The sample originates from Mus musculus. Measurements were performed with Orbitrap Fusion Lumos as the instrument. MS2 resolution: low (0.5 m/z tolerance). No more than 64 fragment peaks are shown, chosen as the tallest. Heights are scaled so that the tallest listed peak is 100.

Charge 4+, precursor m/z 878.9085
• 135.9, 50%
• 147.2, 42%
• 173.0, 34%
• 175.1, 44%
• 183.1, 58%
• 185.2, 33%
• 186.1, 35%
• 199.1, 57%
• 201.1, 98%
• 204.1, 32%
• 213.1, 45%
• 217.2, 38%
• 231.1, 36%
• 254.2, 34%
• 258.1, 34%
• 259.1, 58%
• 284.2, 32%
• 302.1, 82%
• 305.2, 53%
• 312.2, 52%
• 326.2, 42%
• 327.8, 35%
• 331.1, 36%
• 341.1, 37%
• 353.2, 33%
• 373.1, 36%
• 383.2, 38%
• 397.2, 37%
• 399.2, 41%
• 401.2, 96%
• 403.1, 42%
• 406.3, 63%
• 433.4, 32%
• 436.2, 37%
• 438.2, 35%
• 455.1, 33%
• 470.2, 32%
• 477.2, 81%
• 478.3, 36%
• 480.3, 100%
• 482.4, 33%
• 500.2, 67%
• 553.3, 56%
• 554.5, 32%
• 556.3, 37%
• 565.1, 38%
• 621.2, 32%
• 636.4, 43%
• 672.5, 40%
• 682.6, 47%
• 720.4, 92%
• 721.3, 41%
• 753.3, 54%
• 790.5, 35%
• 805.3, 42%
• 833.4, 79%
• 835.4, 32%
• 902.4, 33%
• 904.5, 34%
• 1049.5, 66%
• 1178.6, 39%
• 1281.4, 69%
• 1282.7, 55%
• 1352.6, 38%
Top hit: no reliable match
Observed mass: 3511.605 Da